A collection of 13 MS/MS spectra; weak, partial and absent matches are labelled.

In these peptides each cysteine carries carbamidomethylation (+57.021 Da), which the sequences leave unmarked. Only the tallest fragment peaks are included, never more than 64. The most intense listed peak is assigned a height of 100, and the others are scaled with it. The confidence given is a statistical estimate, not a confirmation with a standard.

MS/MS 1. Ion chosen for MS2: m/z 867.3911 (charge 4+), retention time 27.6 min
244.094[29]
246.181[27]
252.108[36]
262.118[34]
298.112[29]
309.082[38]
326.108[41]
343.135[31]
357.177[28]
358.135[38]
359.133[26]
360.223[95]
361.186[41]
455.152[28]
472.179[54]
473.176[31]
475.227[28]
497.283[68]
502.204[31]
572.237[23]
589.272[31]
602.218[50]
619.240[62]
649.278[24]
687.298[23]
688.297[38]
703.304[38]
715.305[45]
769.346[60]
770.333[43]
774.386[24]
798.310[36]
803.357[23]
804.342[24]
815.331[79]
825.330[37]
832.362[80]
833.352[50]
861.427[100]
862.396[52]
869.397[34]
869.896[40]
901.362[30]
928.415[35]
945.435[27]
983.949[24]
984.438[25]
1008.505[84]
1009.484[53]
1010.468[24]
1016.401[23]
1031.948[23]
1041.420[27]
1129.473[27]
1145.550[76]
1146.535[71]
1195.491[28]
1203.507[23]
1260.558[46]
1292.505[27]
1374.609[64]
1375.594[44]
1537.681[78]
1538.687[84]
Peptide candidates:
* NVFNNNEIVNNNNNN[Deamidated]SIYNDHFSNYHNVK (confidence 35%)
* NVFNNNEIVNNNNN[Deamidated]NSIYNDHFSNYHNVK (confidence 25%)
* NVFNNNEIVNN[Deamidated]NNNNSIYNDHFSNYHNVK (confidence 10%)
* NVFNNNEIVN[Deamidated]NNNNNSIYNDHFSNYHNVK (confidence 10%)
* something else (confidence 20%)
Interpreted peaks (best match):
  861.427 y7
  360.223 y3
  1008.505 y8
  1538.687 y12 isotope
  832.362 b7
  815.331 b7-NH3
  1537.681 y12
  1145.550 y9
  497.283 y4
  1374.609 y11
  769.346 y12²⁺
  472.179 int. NNNE
  1260.558 y10
  770.333 y19³⁺
  361.186 b3
  869.896 y14²⁺ isotope
  358.135 int. NNE
  703.304 b6
  252.108 int. HN
  928.415 b8-NH3
  869.397 y14²⁺
  262.118 int. FN
  343.135 int. NNN
  589.272 b5
  502.204 int. SNYH
  244.094 int. NE
  475.227 b4
  357.177 int. NEI
  246.181 y2
  945.435 b8
  983.949 y16²⁺
  774.386 y6
  1203.507 y20-NH3²⁺
  572.237 b5-NH3
  1031.948 y17-H2O²⁺

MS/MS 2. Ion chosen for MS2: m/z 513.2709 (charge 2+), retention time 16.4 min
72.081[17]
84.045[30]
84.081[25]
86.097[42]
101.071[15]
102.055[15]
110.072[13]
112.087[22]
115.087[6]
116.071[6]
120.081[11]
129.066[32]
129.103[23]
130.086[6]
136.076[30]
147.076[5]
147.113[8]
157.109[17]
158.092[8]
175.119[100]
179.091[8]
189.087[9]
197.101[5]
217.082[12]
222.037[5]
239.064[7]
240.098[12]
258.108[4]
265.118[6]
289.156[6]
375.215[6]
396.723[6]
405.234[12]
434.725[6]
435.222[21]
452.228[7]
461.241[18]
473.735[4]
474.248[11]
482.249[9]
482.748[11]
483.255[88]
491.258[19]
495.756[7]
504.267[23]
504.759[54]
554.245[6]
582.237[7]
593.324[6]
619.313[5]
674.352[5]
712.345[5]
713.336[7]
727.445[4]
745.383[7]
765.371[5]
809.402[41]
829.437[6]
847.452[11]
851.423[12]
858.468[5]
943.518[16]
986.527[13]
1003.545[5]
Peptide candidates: unidentified

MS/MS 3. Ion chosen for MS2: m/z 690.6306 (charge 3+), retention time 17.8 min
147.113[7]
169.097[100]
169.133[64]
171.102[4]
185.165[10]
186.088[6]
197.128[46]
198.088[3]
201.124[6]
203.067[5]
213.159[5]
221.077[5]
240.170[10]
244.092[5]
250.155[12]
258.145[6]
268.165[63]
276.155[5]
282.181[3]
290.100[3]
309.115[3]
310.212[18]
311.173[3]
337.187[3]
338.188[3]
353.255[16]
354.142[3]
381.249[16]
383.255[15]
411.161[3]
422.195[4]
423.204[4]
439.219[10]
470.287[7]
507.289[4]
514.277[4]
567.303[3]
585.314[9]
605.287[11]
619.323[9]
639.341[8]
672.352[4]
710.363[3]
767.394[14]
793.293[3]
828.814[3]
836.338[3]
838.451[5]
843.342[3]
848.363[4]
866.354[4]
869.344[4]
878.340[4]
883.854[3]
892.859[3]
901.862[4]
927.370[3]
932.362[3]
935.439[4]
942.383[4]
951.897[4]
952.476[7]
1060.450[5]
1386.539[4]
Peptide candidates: no confident match

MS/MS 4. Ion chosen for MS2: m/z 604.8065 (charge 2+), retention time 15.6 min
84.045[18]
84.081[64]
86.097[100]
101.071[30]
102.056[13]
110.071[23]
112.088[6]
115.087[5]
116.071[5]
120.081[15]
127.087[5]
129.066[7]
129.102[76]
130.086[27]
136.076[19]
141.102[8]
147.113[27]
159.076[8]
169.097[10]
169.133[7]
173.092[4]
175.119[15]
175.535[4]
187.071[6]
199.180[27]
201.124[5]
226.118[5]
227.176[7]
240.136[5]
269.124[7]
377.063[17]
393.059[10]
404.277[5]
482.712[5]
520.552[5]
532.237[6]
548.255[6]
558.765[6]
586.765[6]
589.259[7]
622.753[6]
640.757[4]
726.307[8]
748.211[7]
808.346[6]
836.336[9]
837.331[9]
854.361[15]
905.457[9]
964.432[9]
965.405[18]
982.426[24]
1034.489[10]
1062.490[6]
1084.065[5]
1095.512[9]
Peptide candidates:
* LLQQHGSFEK with a sodium ion in place of a proton (+21.982 Da); the site is not settled (confidence 90%)
Interpreted peaks:
  86.097 immonium L/I
  129.102 y1-H2O
  84.081 immonium K-NH3
  101.071 immonium Q
  199.180 a2
  130.086 y1-NH3
  147.113 y1
  982.426 y8
  110.071 immonium H
  965.405 y8-NH3
  84.045 immonium Q-NH3
  854.361 y7
  120.081 immonium F
  1034.489 a9
  1095.512 y9
  837.331 y7-NH3
  964.432 y8-H2O
  726.307 y6
  227.176 b2
  589.259 y5
  1062.490 b9
  548.255 y9²⁺
  532.237 y4
  482.712 y8-H2O²⁺

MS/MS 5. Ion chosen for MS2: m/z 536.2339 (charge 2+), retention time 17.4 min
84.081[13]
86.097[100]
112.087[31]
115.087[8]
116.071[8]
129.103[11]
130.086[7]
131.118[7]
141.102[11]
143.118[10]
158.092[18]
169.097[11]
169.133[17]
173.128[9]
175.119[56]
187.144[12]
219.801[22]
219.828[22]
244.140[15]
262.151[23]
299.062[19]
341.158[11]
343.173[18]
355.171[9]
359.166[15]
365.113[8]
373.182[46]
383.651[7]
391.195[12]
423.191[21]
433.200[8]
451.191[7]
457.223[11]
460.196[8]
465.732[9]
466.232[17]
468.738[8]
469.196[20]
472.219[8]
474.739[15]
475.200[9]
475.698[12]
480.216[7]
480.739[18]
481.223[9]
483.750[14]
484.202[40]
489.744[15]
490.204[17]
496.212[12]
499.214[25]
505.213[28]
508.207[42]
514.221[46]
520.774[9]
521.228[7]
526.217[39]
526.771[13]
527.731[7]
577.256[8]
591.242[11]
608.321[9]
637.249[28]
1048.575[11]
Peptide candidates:
* TLLEGEESR and a calcium ion in place of two protons (+37.947 Da), position not fixed by the fragments (confidence 90%)
Interpreted peaks:
  86.097 immonium L/I
  175.119 y1
  373.182 y3-H2O
  112.087 immonium R-NH3
  262.151 y2
  158.092 y1-NH3
  244.140 y2-H2O
  391.195 y3
  187.144 a2
  577.256 y5
  527.731 precursor-NH3²⁺

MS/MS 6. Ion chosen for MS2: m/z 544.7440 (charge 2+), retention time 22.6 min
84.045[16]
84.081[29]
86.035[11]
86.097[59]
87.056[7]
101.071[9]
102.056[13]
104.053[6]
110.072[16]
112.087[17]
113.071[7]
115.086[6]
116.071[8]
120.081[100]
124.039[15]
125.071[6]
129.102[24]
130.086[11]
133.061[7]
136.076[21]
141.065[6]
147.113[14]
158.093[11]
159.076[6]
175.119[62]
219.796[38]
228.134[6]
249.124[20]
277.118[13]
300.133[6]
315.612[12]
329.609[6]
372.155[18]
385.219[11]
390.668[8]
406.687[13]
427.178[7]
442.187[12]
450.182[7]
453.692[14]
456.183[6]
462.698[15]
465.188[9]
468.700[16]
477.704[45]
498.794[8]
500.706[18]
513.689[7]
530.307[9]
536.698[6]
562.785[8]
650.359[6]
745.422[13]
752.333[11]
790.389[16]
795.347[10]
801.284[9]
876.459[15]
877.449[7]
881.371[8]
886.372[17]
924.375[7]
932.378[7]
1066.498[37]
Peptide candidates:
* FEMEQNLR and a sodium ion in place of a proton (+21.982 Da), position not fixed by the fragments (confidence 90%)
Interpreted peaks:
  120.081 immonium F
  175.119 y1
  86.097 immonium L/I
  372.155 int. EQN
  112.087 immonium R-NH3
  84.045 immonium E-H2O
  790.389 y6
  462.698 y7-NH3²⁺
  102.056 immonium E
  385.219 y3-NH3
  158.093 y1-NH3
  530.307 y4
  801.284 b6
  101.071 immonium Q
  87.056 immonium N
  924.375 y7-NH3
  104.053 immonium M

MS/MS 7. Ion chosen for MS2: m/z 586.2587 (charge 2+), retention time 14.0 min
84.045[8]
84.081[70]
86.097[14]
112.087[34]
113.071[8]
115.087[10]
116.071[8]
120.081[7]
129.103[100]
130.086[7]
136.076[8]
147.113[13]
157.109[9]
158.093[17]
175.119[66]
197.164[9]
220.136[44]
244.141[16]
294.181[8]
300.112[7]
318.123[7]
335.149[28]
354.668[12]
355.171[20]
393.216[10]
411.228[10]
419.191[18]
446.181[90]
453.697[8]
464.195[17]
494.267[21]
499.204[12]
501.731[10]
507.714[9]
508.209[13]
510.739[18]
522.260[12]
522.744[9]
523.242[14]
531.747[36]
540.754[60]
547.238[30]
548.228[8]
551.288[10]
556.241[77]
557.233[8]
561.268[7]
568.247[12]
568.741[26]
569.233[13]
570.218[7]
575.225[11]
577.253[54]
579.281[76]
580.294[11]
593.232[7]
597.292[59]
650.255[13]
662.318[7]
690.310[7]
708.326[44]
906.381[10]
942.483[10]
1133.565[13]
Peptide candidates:
* KLLEGEECR and a calcium ion in place of two protons (+37.947 Da), position not fixed by the fragments (confidence 90%)
Interpreted peaks:
  446.181 y3-H2O
  579.281 b5
  84.081 immonium K-NH3
  175.119 y1
  577.253 precursor-H2O²⁺
  708.326 b6
  112.087 immonium R-NH3
  335.149 y2
  494.267 a4
  419.191 b7²⁺
  158.093 y1-NH3
  464.195 y3
  86.097 immonium L/I
  650.255 y5
  499.204 b8²⁺
  354.668 b6²⁺
  522.260 b4
  575.225 y4-H2O
  551.288 a5
  157.109 y1-H2O
  84.045 immonium E-H2O
  593.232 y4
  318.123 y2-NH3
  561.268 b5-H2O
  690.310 b6-H2O

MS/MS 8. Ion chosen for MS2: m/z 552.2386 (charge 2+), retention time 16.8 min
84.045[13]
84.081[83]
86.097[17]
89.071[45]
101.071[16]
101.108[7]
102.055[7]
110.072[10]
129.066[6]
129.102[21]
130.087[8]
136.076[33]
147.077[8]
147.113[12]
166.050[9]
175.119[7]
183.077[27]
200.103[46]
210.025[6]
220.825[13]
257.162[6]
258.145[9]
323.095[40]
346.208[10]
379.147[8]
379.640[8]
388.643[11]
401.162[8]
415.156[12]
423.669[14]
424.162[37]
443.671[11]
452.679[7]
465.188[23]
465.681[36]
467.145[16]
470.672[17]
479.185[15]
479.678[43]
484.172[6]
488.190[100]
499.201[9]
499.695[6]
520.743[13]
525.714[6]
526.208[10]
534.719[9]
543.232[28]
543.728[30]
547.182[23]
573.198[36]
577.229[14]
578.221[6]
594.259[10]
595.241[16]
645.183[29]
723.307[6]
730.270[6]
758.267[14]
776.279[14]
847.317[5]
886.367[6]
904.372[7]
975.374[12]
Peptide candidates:
* AQYEDIAQK and a calcium ion in place of two protons (+37.947 Da), position not fixed by the fragments (confidence 90%)
Interpreted peaks:
  84.081 immonium K-NH3
  200.103 b2
  136.076 immonium Y
  543.728 precursor-NH3²⁺
  645.183 b5
  543.232 precursor-H2O²⁺
  183.077 b2-NH3
  129.102 y1-H2O
  86.097 immonium L/I
  467.145 int. E[Cation:Ca]DIA
  101.071 immonium Q
  758.267 b6
  84.045 immonium Q-NH3
  147.113 y1
  346.208 y3
  258.145 y2-NH3
  130.087 y1-NH3
  904.372 y7
  101.108 immonium K
  886.367 y7-H2O
  257.162 y2-H2O
  730.270 a6

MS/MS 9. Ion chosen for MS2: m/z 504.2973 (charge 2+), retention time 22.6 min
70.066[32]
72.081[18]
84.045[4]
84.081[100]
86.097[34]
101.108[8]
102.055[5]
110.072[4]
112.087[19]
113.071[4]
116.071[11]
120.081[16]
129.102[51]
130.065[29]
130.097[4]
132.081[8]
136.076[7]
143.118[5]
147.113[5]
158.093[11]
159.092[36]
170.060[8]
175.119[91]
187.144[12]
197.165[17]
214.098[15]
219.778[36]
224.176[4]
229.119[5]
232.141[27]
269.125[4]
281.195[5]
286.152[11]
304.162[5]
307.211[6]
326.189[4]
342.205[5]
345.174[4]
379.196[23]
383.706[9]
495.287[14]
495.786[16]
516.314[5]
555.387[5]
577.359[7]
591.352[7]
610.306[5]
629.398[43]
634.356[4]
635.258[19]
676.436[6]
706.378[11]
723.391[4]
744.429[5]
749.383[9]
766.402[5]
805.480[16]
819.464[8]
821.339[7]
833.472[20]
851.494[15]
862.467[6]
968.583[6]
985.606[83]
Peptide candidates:
* KIDLLVER plus a sodium ion in place of a proton (+21.982 Da), site not determined (confidence 90%)
Interpreted peaks:
  84.081 immonium K-NH3
  175.119 y1
  629.398 y5
  86.097 immonium L/I
  379.196 b3
  833.472 b7
  112.087 immonium R-NH3
  72.081 immonium V
  805.480 a7
  495.786 precursor-NH3²⁺
  495.287 precursor-H2O²⁺
  286.152 y2-H2O
  158.093 y1-NH3
  383.706 y6²⁺
  749.383 y6-NH3
  101.108 a1
  862.467 y7-NH3
  766.402 y6
  516.314 y4
  304.162 y2
  102.055 immonium E
  342.205 int. LVE
  84.045 immonium E-H2O
  224.176 b2-H2O

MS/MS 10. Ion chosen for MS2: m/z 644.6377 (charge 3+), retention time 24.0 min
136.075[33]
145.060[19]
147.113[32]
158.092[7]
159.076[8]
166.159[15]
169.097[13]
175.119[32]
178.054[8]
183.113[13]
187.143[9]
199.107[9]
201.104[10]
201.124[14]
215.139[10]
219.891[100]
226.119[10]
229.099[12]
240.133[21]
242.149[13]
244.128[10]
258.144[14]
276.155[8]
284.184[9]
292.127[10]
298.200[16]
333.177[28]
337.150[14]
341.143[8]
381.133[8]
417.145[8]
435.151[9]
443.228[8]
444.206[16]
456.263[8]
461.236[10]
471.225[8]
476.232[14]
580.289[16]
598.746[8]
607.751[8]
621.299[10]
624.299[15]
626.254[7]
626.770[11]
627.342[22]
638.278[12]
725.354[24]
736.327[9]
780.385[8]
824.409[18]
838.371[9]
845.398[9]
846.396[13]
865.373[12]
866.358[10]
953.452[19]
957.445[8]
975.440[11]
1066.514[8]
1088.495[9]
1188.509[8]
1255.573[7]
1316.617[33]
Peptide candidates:
* SGVDEKPMIEVTYQGEK with a sodium ion in place of a proton (+21.982 Da) (unlocalised) (confidence 90%)
Interpreted peaks:
  136.075 immonium Y
  147.113 y1
  333.177 y3
  725.354 y6
  953.452 y8
  145.060 b2
  824.409 y7
  444.206 y4-NH3
  624.299 y5
  258.144 y2-H2O
  638.278 b6
  866.358 b8
  226.119 b3-H2O
  244.128 b3
  461.236 y4
  736.327 b13²⁺
  838.371 a8
  276.155 y2
  381.133 b4
  471.225 int. PMIE
  443.228 y4-H2O

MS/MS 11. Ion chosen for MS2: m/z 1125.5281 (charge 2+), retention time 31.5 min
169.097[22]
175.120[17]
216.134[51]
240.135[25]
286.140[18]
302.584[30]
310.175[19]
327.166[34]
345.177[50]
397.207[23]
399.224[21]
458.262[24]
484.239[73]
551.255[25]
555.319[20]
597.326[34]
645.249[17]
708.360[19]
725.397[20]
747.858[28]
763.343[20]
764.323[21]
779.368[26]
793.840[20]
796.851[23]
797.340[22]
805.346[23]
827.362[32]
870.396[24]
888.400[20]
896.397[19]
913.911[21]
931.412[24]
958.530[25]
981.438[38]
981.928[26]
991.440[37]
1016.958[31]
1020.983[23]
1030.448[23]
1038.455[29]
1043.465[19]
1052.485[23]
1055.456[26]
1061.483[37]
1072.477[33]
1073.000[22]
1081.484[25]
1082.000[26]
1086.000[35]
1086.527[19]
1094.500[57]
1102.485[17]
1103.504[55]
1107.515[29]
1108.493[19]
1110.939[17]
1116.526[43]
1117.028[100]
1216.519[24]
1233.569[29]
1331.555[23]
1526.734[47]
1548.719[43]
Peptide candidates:
* SKELTTEIDNNIEQISSYK and a calcium ion in place of two protons (+37.947 Da), position not fixed by the fragments (confidence 90%)
Interpreted peaks:
  1117.028 precursor-NH3²⁺
  484.239 y4
  216.134 b2
  345.177 b3
  1116.526 precursor-H2O²⁺
  597.326 y5
  327.166 b3-H2O
  827.362 b7
  1082.000 y18²⁺
  1055.456 b9
  458.262 b4
  1052.485 b18²⁺
  397.207 y3
  1073.000 y18-H2O²⁺
  725.397 y6
  763.343 b13²⁺
  888.400 y15-NH3²⁺
  1043.465 b18-H2O²⁺
  708.360 y6-NH3
  310.175 y2

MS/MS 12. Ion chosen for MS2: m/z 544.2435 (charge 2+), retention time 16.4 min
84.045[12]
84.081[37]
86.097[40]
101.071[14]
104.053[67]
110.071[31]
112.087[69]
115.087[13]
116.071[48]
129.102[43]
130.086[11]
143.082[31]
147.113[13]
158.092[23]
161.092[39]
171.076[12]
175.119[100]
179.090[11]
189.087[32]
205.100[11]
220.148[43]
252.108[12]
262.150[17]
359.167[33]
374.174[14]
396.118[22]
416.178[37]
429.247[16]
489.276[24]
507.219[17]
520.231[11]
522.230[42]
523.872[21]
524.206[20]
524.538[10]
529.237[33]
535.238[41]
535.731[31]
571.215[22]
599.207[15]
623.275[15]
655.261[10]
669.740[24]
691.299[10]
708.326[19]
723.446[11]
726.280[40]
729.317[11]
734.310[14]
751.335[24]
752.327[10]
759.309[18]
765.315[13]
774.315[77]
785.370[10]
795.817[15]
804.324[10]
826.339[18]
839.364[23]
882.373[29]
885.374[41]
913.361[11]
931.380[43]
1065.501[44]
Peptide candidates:
* STMQELNSR with a sodium ion in place of a proton (+21.982 Da); the site is not settled (confidence 90%)
Interpreted peaks:
  175.119 y1
  112.087 immonium R-NH3
  104.053 immonium M
  535.238 precursor-H2O²⁺
  885.374 a8
  86.097 immonium L/I
  161.092 a2
  359.167 y3-NH3
  189.087 b2
  535.731 precursor-NH3²⁺
  882.373 y7-NH3
  751.335 y6-NH3
  489.276 y4
  158.092 y1-NH3
  571.215 a5
  826.339 b7
  262.150 y2
  507.219 int. QE[Cation:Na]LN
  599.207 b5
  623.275 y5-NH3
  101.071 immonium Q
  84.045 immonium Q-NH3
  171.076 b2-H2O
  913.361 b8

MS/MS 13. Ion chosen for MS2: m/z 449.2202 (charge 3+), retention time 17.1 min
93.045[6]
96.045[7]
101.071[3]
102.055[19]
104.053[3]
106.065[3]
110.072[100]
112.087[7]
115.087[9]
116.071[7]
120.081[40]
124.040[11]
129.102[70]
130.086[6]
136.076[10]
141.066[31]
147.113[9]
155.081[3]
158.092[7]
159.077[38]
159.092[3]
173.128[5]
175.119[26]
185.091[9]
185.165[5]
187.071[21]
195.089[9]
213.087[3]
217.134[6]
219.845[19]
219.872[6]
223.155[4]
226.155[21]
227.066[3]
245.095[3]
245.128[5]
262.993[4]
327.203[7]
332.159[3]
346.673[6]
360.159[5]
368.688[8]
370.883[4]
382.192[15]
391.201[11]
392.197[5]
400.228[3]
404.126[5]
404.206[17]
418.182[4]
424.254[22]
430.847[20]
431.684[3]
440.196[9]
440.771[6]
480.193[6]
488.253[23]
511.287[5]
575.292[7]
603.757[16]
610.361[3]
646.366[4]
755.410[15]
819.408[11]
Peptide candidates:
* GEDPKPFSPPM[Oxidation]K (confidence 85%)
* something else (confidence 15%)
Theoretical neutral mass: 1344.6384 Da
Error: +0.3 ppm
Cleavages seen: 5 of 11
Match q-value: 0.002
Order not fixed by the main ion series: G1-E2, D3-K5, P6-S8, P10-M11
Interpreted peaks:
  129.102 y1-H2O
  120.081 immonium F
  159.077 a2
  488.253 y4
  424.254 y4-CH4SO
  187.071 b2
  102.055 immonium E
  755.410 y7-CH4SO
  391.201 y3
  819.408 y7
  147.113 y1
  327.203 y3-CH4SO
  130.086 y1-NH3
  511.287 y5-CH4SO
  104.053 immonium M
  332.159 int. PFS

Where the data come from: Sample from Plasmodium falciparum 3D7. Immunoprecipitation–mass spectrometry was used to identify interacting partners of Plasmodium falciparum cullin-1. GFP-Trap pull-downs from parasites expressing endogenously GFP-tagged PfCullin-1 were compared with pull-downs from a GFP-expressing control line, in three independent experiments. Saponin-isolated parasites lysed in NP-40 buffer; GFP-Trap immunoprecipitation; SDS elution, short SDS-PAGE stacking, in-gel trypsin digestion; LC-MS/MS on Q Exactive HF with HCD fragmentation. Experimental condition: material: parasite lysate (asexual erythrocytic stages); genotype: PfCullin-1 GFP knock-in; treatment: GFP-Trap immunoprecipitation; time: asynchronous culture; medium: RPMI 1640-albumax with human erythrocytes; extract: GFP-Trap eluate, in-gel tryptic digest. The sample was digested using trypsin. Which instrument and fragmentation? Q Exactive HF and HCD.